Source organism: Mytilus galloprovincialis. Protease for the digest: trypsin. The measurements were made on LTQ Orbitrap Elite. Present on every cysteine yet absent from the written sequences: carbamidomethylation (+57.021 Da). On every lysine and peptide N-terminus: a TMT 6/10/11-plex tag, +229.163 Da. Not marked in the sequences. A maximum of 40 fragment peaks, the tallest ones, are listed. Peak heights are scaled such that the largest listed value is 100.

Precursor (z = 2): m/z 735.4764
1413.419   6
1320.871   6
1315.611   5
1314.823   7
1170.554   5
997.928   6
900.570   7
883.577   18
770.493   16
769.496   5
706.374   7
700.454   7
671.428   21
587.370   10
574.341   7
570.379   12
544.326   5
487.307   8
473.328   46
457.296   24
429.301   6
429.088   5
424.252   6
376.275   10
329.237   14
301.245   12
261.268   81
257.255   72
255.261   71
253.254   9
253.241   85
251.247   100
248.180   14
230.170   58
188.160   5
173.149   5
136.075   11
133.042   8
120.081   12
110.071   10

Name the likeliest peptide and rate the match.
VQITVINPK
Conf.: confident, 99%
Alternatives: none

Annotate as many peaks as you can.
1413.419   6 ?
1320.871   6 ?
1315.611   5 ?
1314.823   7 ?
1170.554   5 ?
997.928   6 ?
900.570   7 y6+
883.577   18 b6+
770.493   16 b5+
769.496   5 ?
706.374   7 ?
700.454   7 y4+
671.428   21 b4+
587.370   10 y3+
574.341   7 ?
570.379   12 b3+
544.326   5 ?
487.307   8 ?
473.328   46 y2+
457.296   24 b2+
429.301   6 a2+
429.088   5 ?
424.252   6 VINP internal
376.275   10 y1+
329.237   14 b1+
301.245   12 a1+
261.268   81 ?
257.255   72 ?
255.261   71 ?
253.254   9 ?
253.241   85 ?
251.247   100 ?
248.180   14 ?
230.170   58 tag ion
188.160   5 ?
173.149   5 ?
136.075   11 ?
133.042   8 ?
120.081   12 ?
110.071   10 ?

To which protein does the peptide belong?
Dynein heavy chain, axonemal (MGAL_10B002920, A0A8B6BVQ6), residues 1631 to 1639 (shared; other genes: 1).

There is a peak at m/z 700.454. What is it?
That's y4+ at m/z 700.454, in other words the last 4 residues (INPK), charge 1+.

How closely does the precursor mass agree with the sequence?
m/z (calc) = 735.4764; error = 0.0 ppm.

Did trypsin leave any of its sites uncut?
None were missed.